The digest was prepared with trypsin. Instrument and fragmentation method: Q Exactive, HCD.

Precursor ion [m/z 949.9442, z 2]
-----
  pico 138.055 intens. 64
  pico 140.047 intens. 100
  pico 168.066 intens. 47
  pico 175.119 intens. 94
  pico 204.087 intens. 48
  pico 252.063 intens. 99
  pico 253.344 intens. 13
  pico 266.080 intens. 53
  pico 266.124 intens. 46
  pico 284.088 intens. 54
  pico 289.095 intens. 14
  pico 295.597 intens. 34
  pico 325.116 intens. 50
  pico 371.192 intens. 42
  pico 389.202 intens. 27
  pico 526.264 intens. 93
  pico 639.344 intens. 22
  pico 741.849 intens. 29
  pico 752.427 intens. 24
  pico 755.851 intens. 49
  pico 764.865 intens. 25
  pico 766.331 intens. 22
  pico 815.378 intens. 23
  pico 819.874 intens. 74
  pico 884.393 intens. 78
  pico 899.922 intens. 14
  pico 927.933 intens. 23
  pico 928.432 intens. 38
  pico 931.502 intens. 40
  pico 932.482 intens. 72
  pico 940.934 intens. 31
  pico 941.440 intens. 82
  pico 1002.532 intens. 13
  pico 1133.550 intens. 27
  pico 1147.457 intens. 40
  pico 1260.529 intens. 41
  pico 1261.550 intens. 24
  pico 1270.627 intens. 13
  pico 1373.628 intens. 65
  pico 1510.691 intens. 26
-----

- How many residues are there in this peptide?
  Number of residues: 16.

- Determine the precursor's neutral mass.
  With 1.00728 as the proton mass, (m/z − 1.00728) × 2 = 1897.874 Da.

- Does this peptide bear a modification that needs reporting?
  Yes, list carbamidomethylation on C5.

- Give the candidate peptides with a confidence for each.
  #1 TPAAC[Carbamidomethyl]QHHEDILHQEL [near certain, 99%]

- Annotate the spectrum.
  526.264 -> y4 | 941.440 -> precursor-NH3++ | 884.393 -> b15++ | 819.874 -> b14++ | 1373.628 -> b12 | 755.851 -> b13++ | 266.124 -> int(QH) | 371.192 -> y3-H2O | 1260.529 -> b11 | 1147.457 -> b10 | 940.934 -> precursor-H2O++ | 1133.550 -> y9 | 389.202 -> y3 | 1510.691 -> b13 | 752.427 -> y6 | 815.378 -> y13++ | 639.344 -> y5 | 766.331 -> b7 | 289.095 -> int(C[Carbamidomethyl]Q) | 1270.627 -> y10

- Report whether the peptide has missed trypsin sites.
  None present.

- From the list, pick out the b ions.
  b7, b10, b11, b12, b13, b14 and b15.